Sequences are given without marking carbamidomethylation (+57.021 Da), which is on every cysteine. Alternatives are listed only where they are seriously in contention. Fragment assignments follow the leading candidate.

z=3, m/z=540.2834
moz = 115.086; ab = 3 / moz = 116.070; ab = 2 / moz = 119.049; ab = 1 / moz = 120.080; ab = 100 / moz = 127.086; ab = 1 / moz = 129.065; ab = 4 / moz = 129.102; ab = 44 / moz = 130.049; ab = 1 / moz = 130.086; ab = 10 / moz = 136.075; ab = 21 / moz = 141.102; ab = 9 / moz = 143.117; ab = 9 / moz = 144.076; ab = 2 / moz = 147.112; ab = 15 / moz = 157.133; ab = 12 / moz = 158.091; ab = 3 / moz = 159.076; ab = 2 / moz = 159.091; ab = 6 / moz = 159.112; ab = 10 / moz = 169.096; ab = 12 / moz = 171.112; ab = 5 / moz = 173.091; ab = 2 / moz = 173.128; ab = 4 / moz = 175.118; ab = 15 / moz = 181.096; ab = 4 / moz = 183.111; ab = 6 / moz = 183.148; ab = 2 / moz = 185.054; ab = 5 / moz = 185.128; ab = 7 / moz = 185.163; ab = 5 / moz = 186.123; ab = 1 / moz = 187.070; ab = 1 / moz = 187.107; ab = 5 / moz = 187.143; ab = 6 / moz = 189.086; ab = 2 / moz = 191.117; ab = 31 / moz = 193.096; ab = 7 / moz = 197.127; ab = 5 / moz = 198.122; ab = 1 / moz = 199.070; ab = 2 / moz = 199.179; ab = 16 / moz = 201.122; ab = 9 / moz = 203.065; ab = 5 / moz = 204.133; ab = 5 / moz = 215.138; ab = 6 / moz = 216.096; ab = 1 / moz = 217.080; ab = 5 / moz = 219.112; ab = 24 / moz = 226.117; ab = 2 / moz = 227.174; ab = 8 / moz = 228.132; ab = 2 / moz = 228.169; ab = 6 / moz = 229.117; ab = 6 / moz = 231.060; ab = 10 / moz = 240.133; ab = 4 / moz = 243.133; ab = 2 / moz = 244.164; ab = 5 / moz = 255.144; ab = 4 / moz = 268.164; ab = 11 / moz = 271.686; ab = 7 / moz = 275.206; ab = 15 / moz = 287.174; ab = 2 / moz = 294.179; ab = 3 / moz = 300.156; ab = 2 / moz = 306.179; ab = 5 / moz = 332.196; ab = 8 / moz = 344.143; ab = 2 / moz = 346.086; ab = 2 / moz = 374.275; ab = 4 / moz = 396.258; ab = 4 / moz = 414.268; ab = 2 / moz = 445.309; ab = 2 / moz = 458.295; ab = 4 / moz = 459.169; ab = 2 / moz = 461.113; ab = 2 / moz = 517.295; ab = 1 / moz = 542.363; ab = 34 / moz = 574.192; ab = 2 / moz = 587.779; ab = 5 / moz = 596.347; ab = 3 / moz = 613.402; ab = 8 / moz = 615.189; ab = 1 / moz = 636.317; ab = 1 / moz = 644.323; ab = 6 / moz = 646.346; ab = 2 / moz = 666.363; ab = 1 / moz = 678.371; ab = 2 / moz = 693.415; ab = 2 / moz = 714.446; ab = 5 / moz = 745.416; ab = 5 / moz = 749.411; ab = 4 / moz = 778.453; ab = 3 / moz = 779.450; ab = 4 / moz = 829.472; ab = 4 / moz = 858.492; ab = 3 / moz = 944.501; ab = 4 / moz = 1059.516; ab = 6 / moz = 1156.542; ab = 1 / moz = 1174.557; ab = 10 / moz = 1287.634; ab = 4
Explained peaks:
- 147.112: y(1)
- 275.206: y(2)
- 374.275: y(3)
- 445.309: y(4)
- 542.363: y(5)
- 271.686: y(5)^2+
- 613.402: y(6)
- 714.446: y(7)
- 829.472: y(8)
- 944.501: y(9)
- 1059.516: y(10)
- 1174.557: y(11)
- 587.779: y(11)^2+
- 1287.634: y(12)
- 644.323: y(12)^2+
- 219.112: b(2)
- 332.196: b(3)
- 129.102: y(1)-H2O
- 130.086: y(1)-NH3
- 1156.542: y(11)-H2O
- 191.117: a(2)
- 141.102: int. AP-CO
- 143.117: int. AV-CO
- 157.133: int. AI-CO
- 169.096: int. AP
- 171.112: int. AV
- 173.091: int. TA
- 185.128: int. AI
- 189.086: int. DT-CO
- 199.070: int. DT-H2O
- 199.179: int. IL-CO
- 201.122: int. LD-CO
- 203.065: int. DD-CO
- 217.080: int. DT
- 227.174: int. IL
- 228.169: int. VK
- 229.117: int. LD
- 231.060: int. DD
- 240.133: int. APA
- 268.164: int. PAV
- 344.143: int. LDD
- 346.086: int. DDD
- 396.258: int. PAVK
- 459.169: int. LDDD
- 461.113: int. DDDD
- 120.080: F immonium
Top candidate: FAILDDDDTAPAVKK
Reliability: secure
PTMs: none
Calculated mass: 1617.8250 Da
Matched intensity: 71%
Bond coverage: 13 of 14
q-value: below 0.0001
Protein's organism: Phaeodactylum tricornutum
Precursor neutral mass: 1617.828 Da

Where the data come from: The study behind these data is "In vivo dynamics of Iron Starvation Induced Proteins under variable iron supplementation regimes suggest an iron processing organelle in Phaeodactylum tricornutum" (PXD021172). Sampled organism(s): Phaeodactylum tricornutum. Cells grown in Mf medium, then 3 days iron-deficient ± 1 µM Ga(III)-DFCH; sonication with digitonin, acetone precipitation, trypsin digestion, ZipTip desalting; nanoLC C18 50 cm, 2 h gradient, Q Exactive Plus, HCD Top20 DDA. Conditions of this sample: material: cells. The proteins underwent trypsin digestion. The spectra were recorded on Q Exactive Plus.